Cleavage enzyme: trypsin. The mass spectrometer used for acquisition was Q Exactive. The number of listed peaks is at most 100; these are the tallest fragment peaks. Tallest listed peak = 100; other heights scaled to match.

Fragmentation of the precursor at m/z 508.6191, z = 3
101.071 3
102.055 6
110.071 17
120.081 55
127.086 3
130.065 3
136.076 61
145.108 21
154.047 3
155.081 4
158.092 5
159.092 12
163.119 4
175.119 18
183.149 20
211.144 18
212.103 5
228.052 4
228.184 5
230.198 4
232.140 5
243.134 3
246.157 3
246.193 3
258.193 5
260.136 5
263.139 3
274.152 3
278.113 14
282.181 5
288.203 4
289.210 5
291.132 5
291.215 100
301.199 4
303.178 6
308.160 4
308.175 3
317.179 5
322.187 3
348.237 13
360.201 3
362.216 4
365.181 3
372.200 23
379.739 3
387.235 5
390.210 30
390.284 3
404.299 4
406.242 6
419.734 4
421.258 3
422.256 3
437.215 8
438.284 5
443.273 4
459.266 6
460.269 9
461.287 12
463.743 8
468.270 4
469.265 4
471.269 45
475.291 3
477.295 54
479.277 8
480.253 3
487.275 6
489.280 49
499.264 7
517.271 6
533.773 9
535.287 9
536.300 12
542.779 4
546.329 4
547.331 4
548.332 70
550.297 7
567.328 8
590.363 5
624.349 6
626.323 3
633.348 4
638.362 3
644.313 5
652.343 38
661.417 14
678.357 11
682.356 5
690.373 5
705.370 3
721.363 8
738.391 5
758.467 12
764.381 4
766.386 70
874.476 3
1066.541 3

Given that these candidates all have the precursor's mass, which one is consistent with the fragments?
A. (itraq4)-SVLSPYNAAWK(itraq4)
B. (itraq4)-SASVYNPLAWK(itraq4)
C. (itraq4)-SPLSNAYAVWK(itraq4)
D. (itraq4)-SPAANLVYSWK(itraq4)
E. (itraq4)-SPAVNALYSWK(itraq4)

It is B, (itraq4)-SASVYNPLAWK(itraq4).

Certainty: 99%
Explained peaks: y1 291.22; b6 766.39; y3 548.33; imm Y 136.08; y2 477.30; b4 489.28; b4-H2O 471.27; b5 652.34; b3 390.21; b3-H2O 372.20; intact tag 145.11; internal-PL-CO 183.15; internal-PL 211.14; y4 661.42; internal-YN 278.11; y5 758.47; a4 461.29; imm W 159.09; y2-NH3 460.27; a5 624.35; b2 303.18; a6 738.39; internal-PLA 282.18; b1 232.14; internal-NP 212.10; a3 362.22; y5 2+ 379.74; internal-VY 263.14